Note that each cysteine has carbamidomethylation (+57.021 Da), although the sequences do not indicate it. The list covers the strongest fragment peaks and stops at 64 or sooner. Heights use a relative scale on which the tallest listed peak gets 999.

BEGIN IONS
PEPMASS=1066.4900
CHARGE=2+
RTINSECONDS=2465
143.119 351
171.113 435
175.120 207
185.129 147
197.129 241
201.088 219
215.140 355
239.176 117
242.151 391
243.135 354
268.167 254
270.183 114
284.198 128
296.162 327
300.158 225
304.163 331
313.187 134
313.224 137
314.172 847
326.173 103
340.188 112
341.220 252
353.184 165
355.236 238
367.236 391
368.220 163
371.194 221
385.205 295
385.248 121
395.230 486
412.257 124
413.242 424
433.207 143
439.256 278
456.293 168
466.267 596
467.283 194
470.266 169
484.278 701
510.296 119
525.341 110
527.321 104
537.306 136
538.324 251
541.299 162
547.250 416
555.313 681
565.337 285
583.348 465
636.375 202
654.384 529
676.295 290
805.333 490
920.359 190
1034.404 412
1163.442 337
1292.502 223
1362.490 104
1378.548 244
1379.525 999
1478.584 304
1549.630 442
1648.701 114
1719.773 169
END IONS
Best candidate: ELAVAVAVSQ[Deamidated]ENDEENEER
Estimated confidence: 99%
Mods: deamidation on Q10
Chemical formula: C86H138N24O39
Error: +4.8 ppm
Share of listed intensity explained: 69%
Species: Homo sapiens
Residues whose order the peaks leave open: E1-L2
Peak identities:
143.119  int. AV-28
171.113  int. AV
175.120  y1
185.129  int. LA
215.140  a2
242.151  int. AVA
243.135  b2
270.183  int. VAV
284.198  int. LAV
296.162  b3-18
304.163  y2
314.172  b3
341.220  int. AVAV
355.236  int. LAVA
385.248  a4
395.230  b4-18
413.242  b4
433.207  y3
466.267  b5-18
484.278  b5
547.250  y4
565.337  b6-18
583.348  b6
636.375  b7-18
654.384  b7
676.295  y5
805.333  y6
920.359  y7
1034.404  y8
1163.442  y9
1292.502  y10
1362.490  y11-17
1379.525  y11
1478.584  y12
1549.630  y13
1648.701  y14

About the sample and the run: The sample is from Homo sapiens. Peptides were produced with trypsin as the protease. Acquired with HCD fragmentation.